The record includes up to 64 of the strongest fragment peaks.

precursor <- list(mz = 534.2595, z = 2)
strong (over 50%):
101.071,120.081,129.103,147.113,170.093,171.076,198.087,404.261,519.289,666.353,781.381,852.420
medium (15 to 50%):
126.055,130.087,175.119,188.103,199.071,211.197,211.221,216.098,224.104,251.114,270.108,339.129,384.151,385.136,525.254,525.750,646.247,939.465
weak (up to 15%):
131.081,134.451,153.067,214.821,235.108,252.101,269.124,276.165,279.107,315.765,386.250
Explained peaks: y5+ (666.353), y7+ (852.420), y3+ (404.261), b2-H2O+ (198.087), immonium F (120.081), y6+ (781.381), y1+ (147.113), y1-H2O+ (129.103), y4+ (519.289), a1+ (101.071), b4-NH3+ (385.136), b2+ (216.098), b4-H2O+ (384.151), b2-NH3+ (199.071), a2+ (188.103), p-NH3++ (525.750), y1-NH3+ (130.087), p-H2O++ (525.254), b3-NH3+ (270.108), b6-H2O+ (646.247), b3-H2O+ (269.124), y3-H2O+ (386.250)
Sequence: QSADFDRTK
Match probability: 99%
PTMs: none | Formula: C44H70N14O17 | Precursor mass error: +0.1 ppm | Intensity explained: 69% | Protein: Ribose import binding protein RbsB (rbsB, P36949) | Location: 195-203 | Residues whose order the peaks leave open: Q1-S2, R7-T8

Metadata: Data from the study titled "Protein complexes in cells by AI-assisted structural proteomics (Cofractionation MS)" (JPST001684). Species: Bacillus subtilis subsp. subtilis str. 168. The sample: strain: 168. The peptides result from digestion with trypsin. The instrument in this experiment was Q Exactive.